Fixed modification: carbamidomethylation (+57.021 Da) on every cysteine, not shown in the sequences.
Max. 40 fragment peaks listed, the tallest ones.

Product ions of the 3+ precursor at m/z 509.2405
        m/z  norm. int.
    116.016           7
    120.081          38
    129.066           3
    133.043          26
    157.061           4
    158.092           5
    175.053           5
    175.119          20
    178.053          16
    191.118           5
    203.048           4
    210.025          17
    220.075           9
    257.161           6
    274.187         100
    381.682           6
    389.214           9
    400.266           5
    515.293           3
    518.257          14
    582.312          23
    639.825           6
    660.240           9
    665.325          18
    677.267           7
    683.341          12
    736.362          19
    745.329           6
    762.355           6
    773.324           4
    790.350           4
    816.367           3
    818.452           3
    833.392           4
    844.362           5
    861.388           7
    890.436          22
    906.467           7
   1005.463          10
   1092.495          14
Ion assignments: 175.119 -> y1, 274.187 -> y2, 389.214 -> y3, 518.257 -> y4, 665.325 -> y5, 736.362 -> y6, 906.467 -> y8, 582.312 -> y10(2+), 639.825 -> y11(2+), 683.341 -> y12(2+), 677.267 -> b6, 790.350 -> b7, 861.388 -> b8, 158.092 -> y1-NH3, 257.161 -> y2-NH3, 660.240 -> b6-NH3, 773.324 -> b7-NH3, 844.362 -> b8-NH3, 133.043 -> a1, 220.075 -> a2, 762.355 -> a7, 833.392 -> a8, 120.081 -> imm F
Candidate: CSDTRGIAFEDVR, 0.99
Chemical formula: C62H100N20O23S; Taxon: Mus musculus; Precursor neutral mass: 1524.700 Da; Order not fixed by the main ion series: T4-R5

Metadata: The study's record names Acyrthosiphon pisum and Mus musculus. The digest was prepared with trypsin. Peptides were fragmented with HCD.